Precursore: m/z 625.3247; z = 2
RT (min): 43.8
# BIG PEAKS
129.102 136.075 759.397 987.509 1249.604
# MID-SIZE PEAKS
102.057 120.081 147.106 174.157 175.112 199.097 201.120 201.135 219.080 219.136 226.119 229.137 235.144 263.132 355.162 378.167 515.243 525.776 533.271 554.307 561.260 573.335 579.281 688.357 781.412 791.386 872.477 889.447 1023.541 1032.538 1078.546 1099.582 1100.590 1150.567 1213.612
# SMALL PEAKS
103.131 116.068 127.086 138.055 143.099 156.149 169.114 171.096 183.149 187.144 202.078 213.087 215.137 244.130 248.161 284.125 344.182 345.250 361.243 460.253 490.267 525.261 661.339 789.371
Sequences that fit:
1) VYDIADIGIDR: 0.99
PTMs: none
Monoisotopic mass: 1248.6350 Da
Precursor error: -0.1 ppm
Matched intensity: 29%
Bonds covered: 7 of 10
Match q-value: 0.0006
Stretches of unproven order: G8-R11
Identified fragments:
460.253 → y4
573.335 → y5
688.357 → y6
759.397 → y7
872.477 → y8
987.509 → y9
1150.567 → y10
378.167 → b3
235.144 → a2
136.075 → imm Y

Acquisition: Peptides were produced with trypsin as the protease.